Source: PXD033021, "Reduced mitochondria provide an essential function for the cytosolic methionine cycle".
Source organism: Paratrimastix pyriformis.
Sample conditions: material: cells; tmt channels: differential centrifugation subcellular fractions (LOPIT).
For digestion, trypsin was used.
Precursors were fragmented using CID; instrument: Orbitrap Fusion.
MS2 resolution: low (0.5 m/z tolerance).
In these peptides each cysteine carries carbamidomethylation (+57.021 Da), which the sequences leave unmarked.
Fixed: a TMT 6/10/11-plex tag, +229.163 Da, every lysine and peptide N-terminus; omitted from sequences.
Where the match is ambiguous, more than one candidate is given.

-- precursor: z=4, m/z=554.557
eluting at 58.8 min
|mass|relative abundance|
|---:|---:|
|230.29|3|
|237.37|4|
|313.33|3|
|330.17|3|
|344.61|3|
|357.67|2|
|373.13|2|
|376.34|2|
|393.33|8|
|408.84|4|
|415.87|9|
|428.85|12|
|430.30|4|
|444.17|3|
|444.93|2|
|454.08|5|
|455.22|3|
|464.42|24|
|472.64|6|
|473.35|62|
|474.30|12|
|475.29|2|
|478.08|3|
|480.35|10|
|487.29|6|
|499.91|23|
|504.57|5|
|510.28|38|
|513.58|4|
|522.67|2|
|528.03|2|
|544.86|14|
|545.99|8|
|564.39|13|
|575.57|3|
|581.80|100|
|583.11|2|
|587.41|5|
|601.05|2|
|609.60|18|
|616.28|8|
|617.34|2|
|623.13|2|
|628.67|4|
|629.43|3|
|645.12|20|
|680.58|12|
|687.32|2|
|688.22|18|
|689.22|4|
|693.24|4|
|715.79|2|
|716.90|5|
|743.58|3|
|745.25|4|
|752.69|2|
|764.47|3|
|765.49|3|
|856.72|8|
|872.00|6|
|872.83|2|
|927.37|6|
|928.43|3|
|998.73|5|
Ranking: {"AEEEPAAAEEEKPK": 0.99}
Calculated mass: 2214.1988 Da
Matched intensity: 55%
Bonds covered: 10 of 13
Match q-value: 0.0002
Order taken from the database: A1-E2, P5-A6
Matched peaks: 376.34 y1, 473.35 y2, 415.87 y3++, 480.35 y4++, 544.86 y5++, 609.60 y6++, 645.12 y7++, 680.58 y8++, 764.47 y10++, 510.28 y10+++, 430.30 b2, 688.22 b4, 428.85 b6++, 927.37 b7, 464.42 b7++, 499.91 b8++, 564.39 b9++, 872.00 b12++, 474.30 y2 iso1, 689.22 b4 iso1, 928.43 b7 iso1